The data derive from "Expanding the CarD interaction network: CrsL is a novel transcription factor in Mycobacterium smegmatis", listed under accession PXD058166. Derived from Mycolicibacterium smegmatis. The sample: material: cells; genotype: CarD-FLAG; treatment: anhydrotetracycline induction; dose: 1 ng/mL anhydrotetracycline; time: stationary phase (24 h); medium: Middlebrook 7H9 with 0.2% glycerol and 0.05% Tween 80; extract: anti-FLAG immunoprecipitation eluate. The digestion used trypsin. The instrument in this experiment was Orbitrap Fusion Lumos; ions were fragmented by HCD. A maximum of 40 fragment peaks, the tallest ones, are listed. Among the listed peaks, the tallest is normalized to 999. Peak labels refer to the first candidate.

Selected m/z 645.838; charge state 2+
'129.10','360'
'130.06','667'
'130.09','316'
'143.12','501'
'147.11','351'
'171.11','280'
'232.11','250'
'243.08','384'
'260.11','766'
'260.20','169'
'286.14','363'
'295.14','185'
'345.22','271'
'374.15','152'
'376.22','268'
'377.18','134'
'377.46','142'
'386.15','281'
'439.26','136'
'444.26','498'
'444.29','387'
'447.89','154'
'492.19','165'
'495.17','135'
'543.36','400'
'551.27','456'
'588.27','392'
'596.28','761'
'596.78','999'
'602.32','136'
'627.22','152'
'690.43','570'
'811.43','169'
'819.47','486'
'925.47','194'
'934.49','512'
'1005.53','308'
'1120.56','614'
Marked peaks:
ion	m/z
y3	345.22
y4	444.29
y5	543.36
y6	690.43
y7	819.47
y8	934.49
y9	1005.53
y10	1120.56
b2	171.11
b3	286.14
a2	143.12
Potential peptides:
1. VADADEFVVAVR 99%
Mods: none; Explained intensity: 35%; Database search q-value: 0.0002; From protein: Trypsin (MSMEG_5070, A0R2D2); Taxon: Mycolicibacterium smegmatis; Precursor neutral mass: 1289.661 Da; Order taken from the database: V1-A2, A10-R12